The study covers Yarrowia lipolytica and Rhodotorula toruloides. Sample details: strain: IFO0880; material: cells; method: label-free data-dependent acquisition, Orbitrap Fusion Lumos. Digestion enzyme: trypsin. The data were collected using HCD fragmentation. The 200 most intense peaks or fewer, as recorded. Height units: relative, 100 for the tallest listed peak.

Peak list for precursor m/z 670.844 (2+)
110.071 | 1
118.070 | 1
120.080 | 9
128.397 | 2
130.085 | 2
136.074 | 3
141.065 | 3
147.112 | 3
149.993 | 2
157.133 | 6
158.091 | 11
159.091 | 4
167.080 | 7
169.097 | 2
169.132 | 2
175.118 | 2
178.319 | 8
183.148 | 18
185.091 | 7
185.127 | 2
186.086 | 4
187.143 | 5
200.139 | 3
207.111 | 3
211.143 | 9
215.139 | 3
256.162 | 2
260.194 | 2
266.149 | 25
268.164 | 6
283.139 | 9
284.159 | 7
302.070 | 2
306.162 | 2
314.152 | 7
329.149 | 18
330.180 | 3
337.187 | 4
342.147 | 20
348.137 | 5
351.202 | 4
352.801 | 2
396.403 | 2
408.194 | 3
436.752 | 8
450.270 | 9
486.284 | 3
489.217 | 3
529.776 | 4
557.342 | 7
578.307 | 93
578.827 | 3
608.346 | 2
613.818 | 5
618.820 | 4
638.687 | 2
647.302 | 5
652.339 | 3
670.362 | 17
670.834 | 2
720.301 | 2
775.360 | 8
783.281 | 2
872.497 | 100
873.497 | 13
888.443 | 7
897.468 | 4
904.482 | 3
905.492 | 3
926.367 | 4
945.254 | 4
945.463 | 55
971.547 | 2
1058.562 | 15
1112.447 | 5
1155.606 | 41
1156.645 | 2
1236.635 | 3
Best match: NAPIGLQC[Nethylmaleimide]IMR
Reliability: 99%
Mods: N-ethylmaleimide on C8; Elemental formula: C57H97N17O16S2; Monoisotopic mass: 1339.6741 Da; Share of listed intensity explained: 39%; Cleavages seen: 9 of 10; Measured neutral mass: 1339.673 Da; Residues the ladder does not order: C8-I9
Interpreted peaks:
| m/z | ion |
|---|---|
| 158.091 | a2 |
| 175.118 | y1 |
| 186.086 | b2 |
| 268.164 | internal PIG |
| 283.139 | b3 |
| 306.162 | y2 |
| 529.776 | y8^2 |
| 578.307 | y9^2 |
| 613.818 | y10^2 |
| 647.302 | y4 |
| 775.360 | y5 |
| 888.443 | y6 |
| 945.463 | y7 |
| 1058.562 | y8 |
| 1155.606 | y9 |